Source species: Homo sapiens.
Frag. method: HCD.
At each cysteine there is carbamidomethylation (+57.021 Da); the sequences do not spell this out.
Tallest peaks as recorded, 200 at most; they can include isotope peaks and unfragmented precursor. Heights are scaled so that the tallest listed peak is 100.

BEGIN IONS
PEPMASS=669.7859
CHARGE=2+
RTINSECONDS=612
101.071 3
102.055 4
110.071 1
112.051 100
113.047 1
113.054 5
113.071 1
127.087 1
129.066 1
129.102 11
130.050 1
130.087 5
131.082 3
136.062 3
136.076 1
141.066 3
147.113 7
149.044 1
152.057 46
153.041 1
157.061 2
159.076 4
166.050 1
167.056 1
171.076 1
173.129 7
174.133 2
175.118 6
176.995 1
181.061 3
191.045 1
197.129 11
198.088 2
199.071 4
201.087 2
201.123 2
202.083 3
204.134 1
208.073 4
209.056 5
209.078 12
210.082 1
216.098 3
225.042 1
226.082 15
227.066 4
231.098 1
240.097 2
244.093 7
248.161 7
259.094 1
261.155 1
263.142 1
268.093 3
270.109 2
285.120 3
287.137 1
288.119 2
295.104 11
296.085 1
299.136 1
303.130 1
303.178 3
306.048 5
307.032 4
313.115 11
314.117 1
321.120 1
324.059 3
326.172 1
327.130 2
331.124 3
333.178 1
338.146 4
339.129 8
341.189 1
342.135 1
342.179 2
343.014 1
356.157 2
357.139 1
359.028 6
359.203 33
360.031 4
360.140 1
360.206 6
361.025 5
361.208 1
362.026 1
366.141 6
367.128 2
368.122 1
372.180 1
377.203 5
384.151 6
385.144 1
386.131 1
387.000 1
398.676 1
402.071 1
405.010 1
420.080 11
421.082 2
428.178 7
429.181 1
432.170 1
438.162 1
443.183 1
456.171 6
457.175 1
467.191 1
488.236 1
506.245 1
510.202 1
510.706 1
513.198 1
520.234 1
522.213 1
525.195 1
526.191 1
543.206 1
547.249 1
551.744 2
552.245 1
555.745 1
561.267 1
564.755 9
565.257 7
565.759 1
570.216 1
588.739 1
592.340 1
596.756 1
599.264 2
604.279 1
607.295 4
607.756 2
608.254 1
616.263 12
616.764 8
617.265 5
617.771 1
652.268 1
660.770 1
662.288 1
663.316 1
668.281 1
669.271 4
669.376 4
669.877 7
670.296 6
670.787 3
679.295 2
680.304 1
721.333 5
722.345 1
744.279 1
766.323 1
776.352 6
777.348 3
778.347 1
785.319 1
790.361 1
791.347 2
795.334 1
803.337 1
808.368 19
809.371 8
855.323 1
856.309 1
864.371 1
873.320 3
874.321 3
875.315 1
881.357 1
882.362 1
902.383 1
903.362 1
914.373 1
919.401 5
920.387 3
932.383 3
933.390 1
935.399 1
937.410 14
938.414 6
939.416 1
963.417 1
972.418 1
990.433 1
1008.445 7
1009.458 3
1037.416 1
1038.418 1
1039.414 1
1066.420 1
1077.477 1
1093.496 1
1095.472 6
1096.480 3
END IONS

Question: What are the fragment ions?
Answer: 102.055 -> a1; 129.102 -> y1-H2O; 130.087 -> y1-NH3; 147.113 -> y1; 216.098 -> a2; 226.082 -> b2-H2O; 227.066 -> b2-NH3; 244.093 -> b2; 248.161 -> y2; 270.109 -> internal-SAE-H2O; 288.119 -> internal-SAE; 303.130 -> a3; 313.115 -> b3-H2O; 314.117 -> b3-H2O+i; 331.124 -> b3; 360.140 -> internal-TEE; 377.203 -> y3; 384.151 -> b4-H2O; 432.170 -> internal-ESNT; 488.236 -> y4-H2O; 506.245 -> y4; 513.198 -> b5-H2O; 596.756 -> y11-NH3^2; 607.295 -> y5; 721.333 -> y6; 790.361 -> y7-H2O; 791.347 -> y7-NH3; 808.368 -> y7; 809.371 -> y7+i; 919.401 -> y8-H2O; 920.387 -> y8-NH3; 937.410 -> y8; 938.414 -> y8+i; 939.416 -> y8+2i; 990.433 -> y9-H2O; 1008.445 -> y9; 1077.477 -> y10-H2O; 1095.472 -> y10; 1096.480 -> y10+i

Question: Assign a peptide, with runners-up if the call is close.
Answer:
1) ENSAESNTEETK, 0.99

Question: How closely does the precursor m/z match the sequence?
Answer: Using the theoretical m/z of 669.7864, one obtains an error of -0.8 ppm.